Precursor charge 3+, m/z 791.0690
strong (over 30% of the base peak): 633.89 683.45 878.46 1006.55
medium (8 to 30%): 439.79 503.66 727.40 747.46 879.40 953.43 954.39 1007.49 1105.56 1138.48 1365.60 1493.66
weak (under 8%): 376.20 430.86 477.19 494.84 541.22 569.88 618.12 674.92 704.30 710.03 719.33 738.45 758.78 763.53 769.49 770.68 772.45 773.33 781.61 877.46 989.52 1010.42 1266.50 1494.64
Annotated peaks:
- y1 +K(tmt), 376.20
- y5, 878.46
- y5^2+, 439.79
- y6 +Q, 1006.55
- y6^2+, 503.66
- y7 +V, 1105.56
- y10^2+ +GQQ, 710.03
- y13^2+ +TAY, 877.46
- b4, 618.12
- b5 +T, 719.33
- b7 +AY, 953.43
- b7^2+, 477.19
- b8 +G, 1010.42
- b9 +Q, 1138.48
- b9^2+, 569.88
- b10 +Q, 1266.50
- b10^2+, 633.89
- b11 +V, 1365.60
- b11^2+, 683.45
- b12 +Q, 1493.66
- b12^2+, 747.46
- y4-H2O, 763.53
- b6-H2O, 772.45
- b6-NH3, 773.33
- b12-H2O^2+, 738.45
- y5 iso1, 879.40
- b7 iso1, 954.39
- y6 iso1, 1007.49
- b12 iso1, 1494.64
Ranked matches:
* (tmt)-SEGDTAYGQQVQPNTW(kyn)K(tmt)	85%
Modified residues: a TMT 6/10/11-plex tag on the N-terminus, oxidation to kynurenine on W16 and a TMT 6/10/11-plex tag on K17
Bond coverage: 9 of 16
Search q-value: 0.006
From protein: Lipoma-preferred partner homolog (Lpp, Q8BFW7)
Taxon: Mus musculus
Neutral mass: 2370.185 Da
Residues the ladder does not order: S1-D4, A6-Y7, P13-W16

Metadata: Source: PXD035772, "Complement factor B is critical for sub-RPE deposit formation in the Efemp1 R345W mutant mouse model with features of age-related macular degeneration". In terms of species, the sample is from Mus musculus. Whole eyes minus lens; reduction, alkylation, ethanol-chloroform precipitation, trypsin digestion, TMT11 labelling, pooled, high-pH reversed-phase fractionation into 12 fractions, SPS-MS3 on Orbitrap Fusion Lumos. Cleavage enzyme: trypsin. Instrument used: Orbitrap Fusion Lumos. Fragmentation used: CID. MS2 resolution: low (0.5 m/z tolerance).